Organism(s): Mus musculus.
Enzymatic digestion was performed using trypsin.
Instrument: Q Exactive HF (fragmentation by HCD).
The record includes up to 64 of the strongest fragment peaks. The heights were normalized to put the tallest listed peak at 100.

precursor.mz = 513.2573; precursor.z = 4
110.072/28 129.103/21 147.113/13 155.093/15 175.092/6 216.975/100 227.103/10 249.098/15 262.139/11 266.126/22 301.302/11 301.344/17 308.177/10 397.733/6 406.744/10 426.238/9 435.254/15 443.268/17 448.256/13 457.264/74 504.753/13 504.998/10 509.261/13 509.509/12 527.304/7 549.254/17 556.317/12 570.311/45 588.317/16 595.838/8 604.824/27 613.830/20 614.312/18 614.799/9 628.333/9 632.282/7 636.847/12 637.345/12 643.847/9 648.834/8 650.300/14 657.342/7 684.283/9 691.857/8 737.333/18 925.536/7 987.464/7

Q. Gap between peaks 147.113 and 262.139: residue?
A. A difference of 115.026 is observed; it matches aspartate (D), residue mass 115.027.

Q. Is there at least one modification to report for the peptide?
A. The answer is no.

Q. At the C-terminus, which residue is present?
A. It is lysine (K).

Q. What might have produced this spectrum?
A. RSRLTPTTPESSSTGTEDK
Estimated probability: 0.99

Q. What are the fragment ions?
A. 457.264 [b8^2+], 570.311 [b10^2+], 604.824 [b11-18^2+], 266.126 [y5-18^2+], 129.103 [y1-18], 613.830 [b11^2+], 737.333 [y7], 549.254 [y5], 650.300 [y6], 147.113 [y1], 448.256 [b8-18^2+], 262.139 [y2], 227.103 [int(PE)], 406.744 [b7^2+], 648.834 [b12-17^2+], 691.857 [b13-18^2+], 632.282 [y6-18], 657.342 [b12^2+], 397.733 [b7-18^2+]

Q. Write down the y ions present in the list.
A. y1, y2, y5, y6 and y7.

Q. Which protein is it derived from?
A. Sequestosome-1 (Sqstm1, Q64337), residues 265 to 283.

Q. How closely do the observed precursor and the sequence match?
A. The calculated m/z comes out at 513.2566, for an error of +1.3 ppm.

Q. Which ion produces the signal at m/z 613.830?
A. The peak at m/z 613.830 belongs to b11^2+, i.e. the first 11 residues (RSRLTPTTPES), charge 2+.